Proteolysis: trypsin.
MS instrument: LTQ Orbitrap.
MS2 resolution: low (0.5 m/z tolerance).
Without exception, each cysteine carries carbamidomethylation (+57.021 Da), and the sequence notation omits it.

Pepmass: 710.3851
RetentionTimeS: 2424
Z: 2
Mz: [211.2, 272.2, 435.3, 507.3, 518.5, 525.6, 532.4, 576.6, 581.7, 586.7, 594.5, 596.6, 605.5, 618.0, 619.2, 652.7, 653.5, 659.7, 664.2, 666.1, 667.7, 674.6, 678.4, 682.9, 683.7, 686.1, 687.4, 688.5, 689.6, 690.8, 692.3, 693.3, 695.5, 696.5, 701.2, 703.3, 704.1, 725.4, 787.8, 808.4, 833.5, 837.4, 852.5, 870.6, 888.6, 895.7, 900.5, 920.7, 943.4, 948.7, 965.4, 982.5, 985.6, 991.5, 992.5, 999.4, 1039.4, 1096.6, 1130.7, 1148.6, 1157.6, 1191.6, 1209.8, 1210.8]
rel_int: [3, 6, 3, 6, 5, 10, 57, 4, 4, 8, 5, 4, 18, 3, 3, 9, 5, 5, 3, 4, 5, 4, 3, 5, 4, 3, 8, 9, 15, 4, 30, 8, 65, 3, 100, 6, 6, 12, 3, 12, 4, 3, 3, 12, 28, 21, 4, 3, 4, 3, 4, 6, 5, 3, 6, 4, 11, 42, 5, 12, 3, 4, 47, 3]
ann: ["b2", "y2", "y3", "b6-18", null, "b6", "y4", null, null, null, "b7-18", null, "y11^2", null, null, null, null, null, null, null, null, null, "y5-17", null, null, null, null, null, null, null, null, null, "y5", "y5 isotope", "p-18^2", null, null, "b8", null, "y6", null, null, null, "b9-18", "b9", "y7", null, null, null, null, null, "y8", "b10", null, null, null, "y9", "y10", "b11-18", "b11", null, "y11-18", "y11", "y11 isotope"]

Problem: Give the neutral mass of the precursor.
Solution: Subtract 1.00728 from the m/z and multiply the result by 2: 1418.756 Da.

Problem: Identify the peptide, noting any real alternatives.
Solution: PILGGSSIYPYPR
Posterior probability: 99%
Other candidates: none found

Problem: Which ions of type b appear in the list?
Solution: b2, b6, b8, b9, b10 and b11.

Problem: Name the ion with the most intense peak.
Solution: mz=701.2; ion=p-18^2; description=the whole peptide after loss of water

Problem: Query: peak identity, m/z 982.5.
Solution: mz=982.5; ion=y8; description=the last 8 residues (SSIYPYPR), charge 1+

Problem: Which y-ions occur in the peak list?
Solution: y2, y3, y4, y5, y6, y7, y8, y9, y10 and y11.